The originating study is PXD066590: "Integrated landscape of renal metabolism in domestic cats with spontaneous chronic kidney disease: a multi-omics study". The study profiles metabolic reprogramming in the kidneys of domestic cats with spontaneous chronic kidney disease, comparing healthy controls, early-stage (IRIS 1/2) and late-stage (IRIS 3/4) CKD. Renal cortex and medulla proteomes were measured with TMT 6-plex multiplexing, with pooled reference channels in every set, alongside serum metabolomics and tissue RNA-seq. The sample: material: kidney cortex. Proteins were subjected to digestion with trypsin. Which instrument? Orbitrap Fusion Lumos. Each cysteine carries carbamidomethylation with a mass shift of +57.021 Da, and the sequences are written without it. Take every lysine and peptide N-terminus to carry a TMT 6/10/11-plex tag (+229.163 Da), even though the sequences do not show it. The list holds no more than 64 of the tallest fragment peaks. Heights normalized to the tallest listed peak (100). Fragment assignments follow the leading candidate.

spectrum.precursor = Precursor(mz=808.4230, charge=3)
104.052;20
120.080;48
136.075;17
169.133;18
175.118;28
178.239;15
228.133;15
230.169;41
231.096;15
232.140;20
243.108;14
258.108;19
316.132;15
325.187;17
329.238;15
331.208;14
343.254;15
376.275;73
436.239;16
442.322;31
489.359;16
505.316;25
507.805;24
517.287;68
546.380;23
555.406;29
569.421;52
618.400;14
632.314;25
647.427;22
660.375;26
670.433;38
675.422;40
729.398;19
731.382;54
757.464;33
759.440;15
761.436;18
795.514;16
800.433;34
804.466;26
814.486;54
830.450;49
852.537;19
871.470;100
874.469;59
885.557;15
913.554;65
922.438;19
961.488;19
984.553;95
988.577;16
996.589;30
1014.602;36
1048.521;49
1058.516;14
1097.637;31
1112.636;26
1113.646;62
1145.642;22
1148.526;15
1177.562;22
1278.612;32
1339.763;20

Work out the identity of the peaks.
175.118 [y1 +R], 232.140 [y2 +G], 331.208 [y3 +V], 517.287 [y4 +W], 632.314 [y5 +D], 731.382 [y6 +V], 830.450 [y7 +V], 961.488 [y8 +M], 1048.521 [y9 +S], 1177.562 [y10 +E], 1278.612 [y11 +T], 329.238 [b1 +V], 442.322 [b2 +L], 555.406 [b3 +L], 670.433 [b4 +N(+0.98)], 757.464 [b5 +S], 814.486 [b6 +G], 913.554 [b7 +V], 1014.602 [b8 +T], 1145.642 [b9 +M], 996.589 [b8-H2O], 885.557 [a7], 104.052 [Imm-M], 230.169 [cleaved tag]

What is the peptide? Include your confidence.
1) VLLN(+0.98)SGVTMTESMVVDWVGR | very strong, 99%

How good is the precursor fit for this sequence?
m/z (calc) = 808.4219; error = +1.3 ppm.

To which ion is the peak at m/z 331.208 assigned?
For m/z 331.208, the assignment is y3: the last 3 residues (VGR), charge 1+.